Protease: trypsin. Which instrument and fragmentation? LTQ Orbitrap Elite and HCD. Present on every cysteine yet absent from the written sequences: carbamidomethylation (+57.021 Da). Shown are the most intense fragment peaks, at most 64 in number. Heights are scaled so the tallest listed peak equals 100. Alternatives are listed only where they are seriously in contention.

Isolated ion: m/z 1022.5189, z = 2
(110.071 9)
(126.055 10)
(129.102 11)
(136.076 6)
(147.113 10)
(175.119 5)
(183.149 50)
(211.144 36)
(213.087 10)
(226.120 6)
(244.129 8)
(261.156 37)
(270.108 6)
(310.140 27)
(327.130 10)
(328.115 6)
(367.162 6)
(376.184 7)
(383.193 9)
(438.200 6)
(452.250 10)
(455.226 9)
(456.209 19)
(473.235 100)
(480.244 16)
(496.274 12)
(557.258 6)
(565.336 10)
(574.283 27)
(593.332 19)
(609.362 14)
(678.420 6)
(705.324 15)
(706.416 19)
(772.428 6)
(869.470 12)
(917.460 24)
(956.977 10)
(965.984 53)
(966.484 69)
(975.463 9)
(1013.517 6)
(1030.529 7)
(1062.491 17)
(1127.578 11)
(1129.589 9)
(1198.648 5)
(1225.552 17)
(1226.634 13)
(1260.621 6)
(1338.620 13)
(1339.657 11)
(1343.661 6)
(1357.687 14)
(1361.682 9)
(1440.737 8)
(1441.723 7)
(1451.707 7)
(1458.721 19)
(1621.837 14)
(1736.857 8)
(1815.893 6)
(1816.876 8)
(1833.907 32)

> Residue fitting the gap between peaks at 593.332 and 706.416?
The spacing of 113.084 matches leucine or isoleucine (L/I), whose residue mass is 113.084.

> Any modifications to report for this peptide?
Yes, deamidation on N4.

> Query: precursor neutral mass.
2043.023 Da, where the mass equals 2 times (m/z − 1.00728).

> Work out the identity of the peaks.
147.113 = y1 +K, 261.156 = y2 +N, 376.184 = y3 +D, 473.235 = y4 +P, 574.283 = y5 +T, 705.324 = y6 +M, 975.463 = y9 +GNV, 1062.491 = y10 +S, 1225.552 = y11 +Y, 1621.837 = y15, 1736.857 = y16 +N[Deamidated], 1833.907 = y17 +P, 917.460 = y17 2+, 965.984 = y18 2+ +P, 211.144 = b2 +IP, 480.244 = b5 +PN[Deamidated]G, 593.332 = b6 +L, 706.416 = b7 +L, 129.102 = y1-H2O, 244.129 = y2-NH3, 455.226 = y4-H2O, 456.209 = y4-NH3, 557.258 = y5-NH3, 1815.893 = y17-H2O, 1816.876 = y17-NH3, 956.977 = y18-H2O 2+, 183.149 = a2, 452.250 = a5, 565.336 = a6, 678.420 = a7, 1013.517 = prec-H2O 2+, 213.087 = internal-PN[Deamidated], 270.108 = internal-PN[Deamidated]G, 310.140 = internal-PPN[Deamidated], 327.130 = internal-PDN, 367.162 = internal-PPN[Deamidated]G, 383.193 = internal-PN[Deamidated]GL, 496.274 = internal-PN[Deamidated]GLL, 609.362 = internal-PN[Deamidated]GLLL, 136.076 = imm(Y), 966.484 = y18 2+ isotope

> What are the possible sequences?
IPPN[Deamidated]GLLLYSGNVMTPDNK
Confidence: near certain, 99%
Other possibilities: none found

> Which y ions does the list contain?
y1, y2, y3, y4, y5, y6, y9, y10, y11, y15, y16, y17 and y18.

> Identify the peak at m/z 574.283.
Ion: y5. m/z: 574.283. Corresponds to the last 5 residues (TPDNK), charge 1+.

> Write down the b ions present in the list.
b2, b5, b6 and b7.

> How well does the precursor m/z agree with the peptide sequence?
Compared with the calculated m/z (1022.5246), the error amounts to -5.6 ppm.